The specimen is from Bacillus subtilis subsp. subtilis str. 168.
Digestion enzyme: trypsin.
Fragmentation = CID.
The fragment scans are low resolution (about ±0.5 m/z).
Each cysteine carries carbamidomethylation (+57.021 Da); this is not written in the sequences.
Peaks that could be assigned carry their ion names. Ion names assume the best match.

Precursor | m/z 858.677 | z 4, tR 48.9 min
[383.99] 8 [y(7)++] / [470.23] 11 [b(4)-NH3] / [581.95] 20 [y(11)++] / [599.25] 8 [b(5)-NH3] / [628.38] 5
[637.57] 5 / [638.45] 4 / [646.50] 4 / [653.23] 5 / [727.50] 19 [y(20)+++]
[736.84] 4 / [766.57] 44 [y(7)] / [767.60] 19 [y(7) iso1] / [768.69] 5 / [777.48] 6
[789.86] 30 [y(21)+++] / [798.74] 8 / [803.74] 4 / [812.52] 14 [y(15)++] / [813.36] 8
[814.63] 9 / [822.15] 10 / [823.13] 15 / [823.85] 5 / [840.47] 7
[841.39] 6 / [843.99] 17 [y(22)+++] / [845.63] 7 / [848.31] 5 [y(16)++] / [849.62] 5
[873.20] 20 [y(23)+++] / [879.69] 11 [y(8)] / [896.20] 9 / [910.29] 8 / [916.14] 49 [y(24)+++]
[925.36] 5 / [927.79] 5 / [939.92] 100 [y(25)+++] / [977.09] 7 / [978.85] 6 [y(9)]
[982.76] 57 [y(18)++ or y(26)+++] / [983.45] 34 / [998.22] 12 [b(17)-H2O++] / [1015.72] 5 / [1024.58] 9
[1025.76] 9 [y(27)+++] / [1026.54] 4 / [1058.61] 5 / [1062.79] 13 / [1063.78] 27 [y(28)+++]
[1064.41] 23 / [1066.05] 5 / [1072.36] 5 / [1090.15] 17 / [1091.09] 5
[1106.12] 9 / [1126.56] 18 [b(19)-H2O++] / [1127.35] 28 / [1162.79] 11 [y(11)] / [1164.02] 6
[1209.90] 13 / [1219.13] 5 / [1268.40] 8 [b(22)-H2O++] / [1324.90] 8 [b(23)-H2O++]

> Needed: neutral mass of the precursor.
Computed: 3430.679 Da. Method: (m/z − 1.00728) × 4.

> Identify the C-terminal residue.
K, lysine.

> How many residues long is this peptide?
30 residues.

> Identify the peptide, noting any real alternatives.
QDNEEAESYWSERLAGFEQPSVLPGRLPVK
Certainty: secure

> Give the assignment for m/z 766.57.
The ion at m/z 766.57 is y(7), corresponding to the last 7 residues (PGRLPVK), charge 1+.